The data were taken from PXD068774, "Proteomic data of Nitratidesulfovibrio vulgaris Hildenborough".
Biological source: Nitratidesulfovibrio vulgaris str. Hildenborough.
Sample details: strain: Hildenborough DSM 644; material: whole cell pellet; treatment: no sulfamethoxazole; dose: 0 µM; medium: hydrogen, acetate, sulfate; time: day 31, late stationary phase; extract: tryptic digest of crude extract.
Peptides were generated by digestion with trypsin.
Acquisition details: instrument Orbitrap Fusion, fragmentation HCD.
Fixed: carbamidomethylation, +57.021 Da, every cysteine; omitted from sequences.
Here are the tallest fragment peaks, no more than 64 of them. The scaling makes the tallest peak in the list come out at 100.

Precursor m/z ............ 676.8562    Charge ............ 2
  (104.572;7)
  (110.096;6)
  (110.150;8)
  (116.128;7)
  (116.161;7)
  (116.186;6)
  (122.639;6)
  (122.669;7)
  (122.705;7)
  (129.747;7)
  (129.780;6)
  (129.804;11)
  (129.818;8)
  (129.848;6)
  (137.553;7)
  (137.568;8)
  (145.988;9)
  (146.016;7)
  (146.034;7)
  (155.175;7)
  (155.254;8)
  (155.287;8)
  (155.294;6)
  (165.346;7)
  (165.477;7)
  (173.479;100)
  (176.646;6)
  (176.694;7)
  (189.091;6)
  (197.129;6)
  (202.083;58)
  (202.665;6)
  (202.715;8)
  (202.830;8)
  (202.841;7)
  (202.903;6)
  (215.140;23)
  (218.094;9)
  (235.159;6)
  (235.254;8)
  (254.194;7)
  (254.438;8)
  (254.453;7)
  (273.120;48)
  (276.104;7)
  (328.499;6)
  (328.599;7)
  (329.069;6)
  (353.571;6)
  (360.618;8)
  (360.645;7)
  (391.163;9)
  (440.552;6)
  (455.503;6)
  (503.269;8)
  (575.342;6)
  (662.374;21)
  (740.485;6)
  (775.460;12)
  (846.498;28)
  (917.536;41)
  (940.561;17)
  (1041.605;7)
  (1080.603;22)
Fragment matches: 202.083 is b2, 273.120 is b3, 575.342 is y5, 662.374 is y6, 775.460 is y7, 846.498 is y8, 917.536 is y9, 1080.603 is y10
Ranked matches: {"SNAYAALSSLVEK": "secure"}
Modifications: none | Elemental formula: C59H97N15O21 | Precursor mass error: -0.4 ppm | Share of listed intensity explained: 31% | Bonds covered: 7 of 12 | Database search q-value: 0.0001 | Protein match: Transcription regulator TrmB N-terminal domain-containing protein (DVU_2567, Q728N6) | Protein's organism: Nitratidesulfovibrio vulgaris | Measured neutral mass: 1351.698 Da